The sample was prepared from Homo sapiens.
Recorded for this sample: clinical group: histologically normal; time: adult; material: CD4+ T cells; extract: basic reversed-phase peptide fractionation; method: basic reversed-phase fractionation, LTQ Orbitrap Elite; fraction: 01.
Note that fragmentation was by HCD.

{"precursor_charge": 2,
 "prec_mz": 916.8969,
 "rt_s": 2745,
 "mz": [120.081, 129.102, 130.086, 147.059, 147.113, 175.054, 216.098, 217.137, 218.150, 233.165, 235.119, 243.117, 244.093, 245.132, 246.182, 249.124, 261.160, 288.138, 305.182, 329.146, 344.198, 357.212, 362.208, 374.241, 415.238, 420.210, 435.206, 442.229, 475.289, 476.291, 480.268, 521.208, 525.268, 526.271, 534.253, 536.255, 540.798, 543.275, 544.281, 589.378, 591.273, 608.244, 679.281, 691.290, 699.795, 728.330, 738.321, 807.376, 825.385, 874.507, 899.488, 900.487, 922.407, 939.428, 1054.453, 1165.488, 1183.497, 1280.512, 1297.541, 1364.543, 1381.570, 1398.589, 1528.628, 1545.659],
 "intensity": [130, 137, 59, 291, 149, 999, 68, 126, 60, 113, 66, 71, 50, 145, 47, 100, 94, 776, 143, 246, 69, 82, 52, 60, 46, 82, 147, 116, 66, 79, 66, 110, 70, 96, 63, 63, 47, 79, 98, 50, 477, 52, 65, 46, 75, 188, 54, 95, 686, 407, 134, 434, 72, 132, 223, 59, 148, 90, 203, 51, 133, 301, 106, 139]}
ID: (carb)-MLFTNEDNPHGNDSAK (confidence 99%)
Modified residues: carbamylation on the N-terminus; Chemical formula: C75H113N23O29S; Monoisotopic mass: 1831.7795 Da; Matched intensity: 71%; Backbone bonds with an ion: 15 of 15; Protein: X-ray repair cross-complementing protein 6 (XRCC6, P12956); Observed mass: 1831.779 Da; Order taken from the database: none
Ion assignments: 120.081: immonium F; 129.102: y1-H2O; 130.086: y1-NH3; 147.059: a1; 147.113: y1; 175.054: b1; 216.098: int. TN; 218.150: y2; 233.165: int. LF-CO; 235.119: int. PH; 244.093: int. NE; 249.124: int. FT; 261.160: int. LF; 288.138: b2; 305.182: y3; 344.198: int. LFT-H2O; 362.208: int. LFT; 420.210: y4; 435.206: b3; 521.208: int. PHGND; 534.253: y5; 536.255: b4; 591.273: y6; 608.244: int. PHGNDS; 691.290: y13-NH3(2+); 699.795: y13(2+); 728.330: y7; 807.376: y8-H2O; 825.385: y8; 922.407: y9-NH3; 939.428: y9; 1054.453: y10; 1165.488: y11-H2O; 1183.497: y11; 1280.512: y12-NH3; 1297.541: y12; 1381.570: y13-NH3; 1398.589: y13; 1545.659: y14